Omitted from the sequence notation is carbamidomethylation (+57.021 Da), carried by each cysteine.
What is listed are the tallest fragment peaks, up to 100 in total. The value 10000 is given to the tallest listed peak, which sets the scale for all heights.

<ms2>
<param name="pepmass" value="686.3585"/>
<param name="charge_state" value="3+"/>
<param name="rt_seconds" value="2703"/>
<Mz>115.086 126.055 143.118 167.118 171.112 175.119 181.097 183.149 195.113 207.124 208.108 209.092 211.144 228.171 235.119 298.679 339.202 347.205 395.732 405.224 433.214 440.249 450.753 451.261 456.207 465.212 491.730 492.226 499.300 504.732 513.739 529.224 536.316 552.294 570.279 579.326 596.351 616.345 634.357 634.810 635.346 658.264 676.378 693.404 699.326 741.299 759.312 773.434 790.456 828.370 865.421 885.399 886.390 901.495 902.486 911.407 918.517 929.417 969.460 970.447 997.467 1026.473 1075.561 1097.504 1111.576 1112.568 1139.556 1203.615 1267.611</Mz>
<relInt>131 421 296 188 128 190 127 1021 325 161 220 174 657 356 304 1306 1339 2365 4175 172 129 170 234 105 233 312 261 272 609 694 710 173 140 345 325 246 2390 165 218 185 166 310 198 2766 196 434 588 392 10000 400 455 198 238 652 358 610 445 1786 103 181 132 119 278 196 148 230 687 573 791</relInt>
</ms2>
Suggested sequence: GLPHFM[Oxidation]ETPLQPPPPVQR
Match probability: 99%
Chemical formula: C94H145N25O25S | Calculated monoisotopic mass: 2056.0564 Da | Intensity explained: 88% | Cleavages seen: 13 of 17 | Protein match: Golgi reassembly-stacking protein 1 (GORASP1, Q9BQQ3) | Location: 284-301 | Taxon: Homo sapiens | Order taken from the database: G1-L2, P3-H4, P15-Q17
What each peak is: 143.118 [a2+]; 167.118 [PP-CO internal]; 171.112 [b2+]; 175.119 [y1+]; 183.149 [LP-CO internal]; 195.113 [PP internal]; 207.124 [PH-CO internal]; 211.144 [LP internal]; 235.119 [PH internal]; 298.679 [y5++]; 339.202 [PLQ internal]; 347.205 [y6++]; 395.732 [y7++]; 405.224 [b4+]; 440.249 [TPLQ internal]; 456.207 [b8-H2O++]; 465.212 [b8++]; 499.300 [y4+]; 504.732 [b9-H2O++]; 513.739 [b9++]; 529.224 [PHFM[Oxidation] internal]; 552.294 [b5+]; 570.279 [b10++]; 579.326 [y5-NH3+]; 596.351 [y5+]; 616.345 [PPPPVQ internal]; 658.264 [PHFM[Oxidation]E internal]; 676.378 [y6-NH3+]; 693.404 [y6+]; 699.326 [b6+]; 759.312 [PHFM[Oxidation]ET internal]; 773.434 [y7-NH3+]; 790.456 [y7+]; 828.370 [b7+]; 865.421 [b8-CH4SO+]; 901.495 [y8-NH3+]; 911.407 [b8-H2O+]; 918.517 [y8+]; 929.417 [b8+]; 1026.473 [b9+]; 1075.561 [b10-CH4SO+]; 1139.556 [b10+]; 1203.615 [b11-CH4SO+]; 1267.611 [b11+]

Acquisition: The sample comes from Homo sapiens. Fragmentation = HCD.